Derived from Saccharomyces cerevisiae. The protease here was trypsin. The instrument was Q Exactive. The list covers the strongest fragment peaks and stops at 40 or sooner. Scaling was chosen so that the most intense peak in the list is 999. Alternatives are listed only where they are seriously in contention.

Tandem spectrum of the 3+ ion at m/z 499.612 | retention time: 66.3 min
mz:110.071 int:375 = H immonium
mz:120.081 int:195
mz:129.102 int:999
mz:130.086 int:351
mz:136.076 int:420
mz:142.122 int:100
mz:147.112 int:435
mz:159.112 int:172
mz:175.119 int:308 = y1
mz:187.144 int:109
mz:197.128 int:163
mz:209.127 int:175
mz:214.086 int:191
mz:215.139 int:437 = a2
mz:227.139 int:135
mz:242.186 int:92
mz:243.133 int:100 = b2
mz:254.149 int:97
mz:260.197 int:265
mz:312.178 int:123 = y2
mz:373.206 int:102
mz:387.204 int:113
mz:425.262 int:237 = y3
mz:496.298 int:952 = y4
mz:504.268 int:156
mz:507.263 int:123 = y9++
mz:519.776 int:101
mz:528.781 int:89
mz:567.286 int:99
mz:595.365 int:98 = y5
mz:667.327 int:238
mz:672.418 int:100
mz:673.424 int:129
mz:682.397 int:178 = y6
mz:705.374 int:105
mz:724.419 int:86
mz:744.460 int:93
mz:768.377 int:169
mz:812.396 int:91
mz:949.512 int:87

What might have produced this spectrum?
ELLKPSM[+15.9949]SVALHR (0.99)

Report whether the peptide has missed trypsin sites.
Missed cleavages: none.